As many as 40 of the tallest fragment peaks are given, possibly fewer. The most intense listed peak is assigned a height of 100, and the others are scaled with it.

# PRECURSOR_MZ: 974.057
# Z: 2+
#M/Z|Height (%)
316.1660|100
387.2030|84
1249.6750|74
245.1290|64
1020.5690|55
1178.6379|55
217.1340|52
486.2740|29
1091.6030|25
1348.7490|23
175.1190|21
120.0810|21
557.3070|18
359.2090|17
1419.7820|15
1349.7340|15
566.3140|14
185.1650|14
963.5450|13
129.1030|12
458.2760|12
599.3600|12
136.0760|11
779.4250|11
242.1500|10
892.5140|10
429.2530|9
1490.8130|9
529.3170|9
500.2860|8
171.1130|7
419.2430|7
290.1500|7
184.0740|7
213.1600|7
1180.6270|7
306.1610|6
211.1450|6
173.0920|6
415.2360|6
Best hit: LVPFAAVASAGALNVFLMR
Confidence: good, 90%
Calculated mass: 1946.0812 Da | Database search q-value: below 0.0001 | Species: Neurospora crassa | Measured neutral mass: 1946.099 Da | Residues whose order the peaks leave open: L1-V2, P3-F4, N14-V15
Labelled peaks: Imm-F = 120.08 | internal AV = 171.11 | y1 = 175.12 | a2 = 185.17 | b2 = 213.16 | internal PF-CO = 217.13 | internal AAV = 242.15 | internal PF = 245.13 | internal FAA = 290.15 | y2 = 306.16 | internal PFA = 316.17 | internal PFAA = 387.20 | internal VPFA = 415.24 | y3 = 419.24 | internal PFAAV = 486.27 | internal PFAAVA = 557.31 | y4 = 566.31 | b6 = 599.36 | y6 = 779.43 | y7 = 892.51 | y8 = 963.55 | y9 = 1020.57 | y10 = 1091.60 | y11 = 1178.64 | y12 = 1249.68 | y13 = 1348.75 | y14 = 1419.78 | y15 = 1490.81

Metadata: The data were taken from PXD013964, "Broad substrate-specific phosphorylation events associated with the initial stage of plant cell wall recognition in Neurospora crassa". The sample was prepared from Neurospora crassa. Conditions of this sample: strain: FGSC 2489; genotype: wild type; medium: Vogel's salts, pre-grown on 2% sucrose; treatment: cellobiose; dose: 0.5%; time: 2 minute. Digestion: trypsin. What were the spectra measured on? Q Exactive.